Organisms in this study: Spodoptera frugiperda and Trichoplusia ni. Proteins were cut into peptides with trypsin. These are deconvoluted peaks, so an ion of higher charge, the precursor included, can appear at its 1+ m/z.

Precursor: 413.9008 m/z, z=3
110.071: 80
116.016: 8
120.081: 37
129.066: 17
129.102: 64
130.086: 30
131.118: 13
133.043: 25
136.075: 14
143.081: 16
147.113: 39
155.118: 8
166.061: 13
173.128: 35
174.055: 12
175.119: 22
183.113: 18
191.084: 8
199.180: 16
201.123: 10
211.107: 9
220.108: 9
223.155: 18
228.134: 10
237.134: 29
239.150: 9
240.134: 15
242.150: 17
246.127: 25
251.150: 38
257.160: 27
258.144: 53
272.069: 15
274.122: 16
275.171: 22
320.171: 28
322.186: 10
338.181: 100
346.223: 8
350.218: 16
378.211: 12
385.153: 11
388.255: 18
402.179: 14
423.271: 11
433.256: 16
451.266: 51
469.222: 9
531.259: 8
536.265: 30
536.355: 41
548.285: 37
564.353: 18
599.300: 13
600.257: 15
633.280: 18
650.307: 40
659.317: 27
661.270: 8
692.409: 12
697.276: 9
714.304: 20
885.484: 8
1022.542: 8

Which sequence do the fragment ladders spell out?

Precursor neutral mass is 1238.681 Da (m/z 413.9008, charge state 3+).

We read the y series from the C-terminus, starting from water plus a proton (19.018):
y1 147.113: +128.095 = K
y2 275.171: +128.058 = Q
y3 388.255: +113.084 = L/I
y4 548.285: +160.030 = C(+57.02)
Subtract the last y ion from the whole peptide (MH+): 691.40 = a gap of unknown composition

For the b series, read from the N-terminus and start from a proton (1.007):
b2 201.123: +200.116 = a gap that could be L/I + S, or T + V
b3 338.181: +137.058 = H
b4 451.266: +113.085 = L/I
b5 564.353: +113.087 = L/I
b6 692.409: +128.056 = Q

Combined: [200.116]HLLQC(+57.02)LQK. These steps give only the mass of each gap. L = Leu or Ile.

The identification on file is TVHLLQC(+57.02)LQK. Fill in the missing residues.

The gap of 200.116 is TV, calculated 200.116.
The whole peptide comes to 1238.681 Da, against 1238.681 measured.

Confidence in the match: 0.99
Explained peaks: 147.113 is y1 +K, 275.171 is y2 +Q, 388.255 is y3 +L, 548.285 is y4 +C(+57.02), 201.123 is b2 +TV, 338.181 is b3 +H, 451.266 is b4 +L, 564.353 is b5 +L, 692.409 is b6 +Q, 129.102 is y1-H2O, 130.086 is y1-NH3, 257.160 is y2-H2O, 258.144 is y2-NH3, 531.259 is y4-NH3, 659.317 is y5-NH3, 885.484 is y7-NH3, 1022.542 is y8-NH3, 183.113 is b2-H2O, 320.171 is b3-H2O, 433.256 is b4-H2O, 173.128 is a2, 423.271 is a4, 536.355 is a5, 223.155 is internal HL-CO, 237.134 is internal VH, 242.150 is internal LQ, 246.127 is internal C(+57.02)L-CO, 251.150 is internal HL, 274.122 is internal C(+57.02)L, 350.218 is internal VHL, 402.179 is internal LQC(+57.02), 110.071 is imm. H, 133.043 is imm. C(cam)